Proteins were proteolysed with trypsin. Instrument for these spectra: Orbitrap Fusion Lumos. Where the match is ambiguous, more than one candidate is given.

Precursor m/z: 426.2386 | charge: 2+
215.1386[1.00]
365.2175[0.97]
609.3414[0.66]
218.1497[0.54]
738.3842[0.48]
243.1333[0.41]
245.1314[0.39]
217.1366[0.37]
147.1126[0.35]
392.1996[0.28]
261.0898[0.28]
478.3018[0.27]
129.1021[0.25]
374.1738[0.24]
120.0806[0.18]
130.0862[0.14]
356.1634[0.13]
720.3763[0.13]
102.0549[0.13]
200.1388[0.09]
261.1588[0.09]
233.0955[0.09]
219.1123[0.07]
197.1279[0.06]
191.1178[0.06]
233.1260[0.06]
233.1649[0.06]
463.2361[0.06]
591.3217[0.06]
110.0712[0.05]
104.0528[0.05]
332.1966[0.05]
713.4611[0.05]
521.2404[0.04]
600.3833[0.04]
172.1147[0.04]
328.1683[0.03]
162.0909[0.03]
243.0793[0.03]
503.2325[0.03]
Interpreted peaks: 215.1386 = a2, 365.2175 = y3, 609.3414 = y5, 218.1497 = y2, 738.3842 = y6, 243.1333 = b2, 245.1314 = internal MI, 217.1366 = internal MI-CO, 147.1126 = y1, 392.1996 = internal MIF, 261.0898 = internal EM, 478.3018 = y4, 129.1021 = y1-H2O, 374.1738 = b3, 120.0806 = immonium F, 130.0862 = y1-NH3, 356.1634 = b3-H2O, 720.3763 = y6-H2O, 102.0549 = immonium E, 200.1388 = y2-H2O, 261.1588 = internal IF, 233.0955 = internal EM-CO, 219.1123 = internal FA, 191.1178 = internal FA-CO, 233.1649 = internal IF-CO, 463.2361 = internal MIFA, 104.0528 = immonium M, 332.1966 = internal IFA, 521.2404 = internal EMIF, 243.0793 = internal EM-H2O
Rank 1: LEMIFAK
Chance of being right: 99%
PTMs: none
Chemical formula: C40H66N8O10S
Calculated monoisotopic mass: 850.4623 Da
Mass error: +0.5 ppm
Matched intensity: 94%
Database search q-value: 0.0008